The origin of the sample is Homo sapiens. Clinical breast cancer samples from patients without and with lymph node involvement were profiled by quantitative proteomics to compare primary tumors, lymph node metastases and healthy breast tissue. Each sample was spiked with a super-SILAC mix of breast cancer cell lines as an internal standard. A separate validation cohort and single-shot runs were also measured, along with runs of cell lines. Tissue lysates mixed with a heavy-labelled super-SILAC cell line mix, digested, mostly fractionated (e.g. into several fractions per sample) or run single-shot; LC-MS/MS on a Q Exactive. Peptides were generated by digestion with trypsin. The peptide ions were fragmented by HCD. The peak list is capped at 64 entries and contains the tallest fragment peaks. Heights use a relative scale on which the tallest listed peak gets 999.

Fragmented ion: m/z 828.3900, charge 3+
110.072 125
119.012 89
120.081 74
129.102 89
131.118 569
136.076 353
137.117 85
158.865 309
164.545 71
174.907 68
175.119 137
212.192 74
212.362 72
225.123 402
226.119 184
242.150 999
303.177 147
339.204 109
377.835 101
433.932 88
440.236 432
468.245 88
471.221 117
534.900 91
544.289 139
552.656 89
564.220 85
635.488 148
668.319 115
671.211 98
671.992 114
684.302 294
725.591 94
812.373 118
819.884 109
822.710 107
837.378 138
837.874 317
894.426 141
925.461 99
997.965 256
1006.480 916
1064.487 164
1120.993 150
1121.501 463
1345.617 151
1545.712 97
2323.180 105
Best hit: LQNDPQLEAEYQQ[+0.9840]LQEDHQR (low); alternatively LQNDPQLEAEYQ[+0.9840]QLQEDHQR (low)
These differ only in where the modification sits.
Protein: Periplakin (PPL, O60437) | Neutral mass: 2482.148 Da
Ions assigned (first sequence):
imm(H): 110.072
imm(Y): 136.076
y1: 175.119
b2-NH3: 225.123
internal-PQ: 226.119
b2: 242.150
y2: 303.177
internal-PQL: 339.204
y3: 440.236
internal-PQLE: 468.245
b4: 471.221
y5: 684.302
y6: 812.373
parent-NH3³⁺: 822.710
y13²⁺: 837.874
y14²⁺: 894.426
y7: 925.461
y16-H2O²⁺: 997.965
y17²⁺: 1064.487
y18²⁺: 1121.501
y10: 1345.617
y12: 1545.712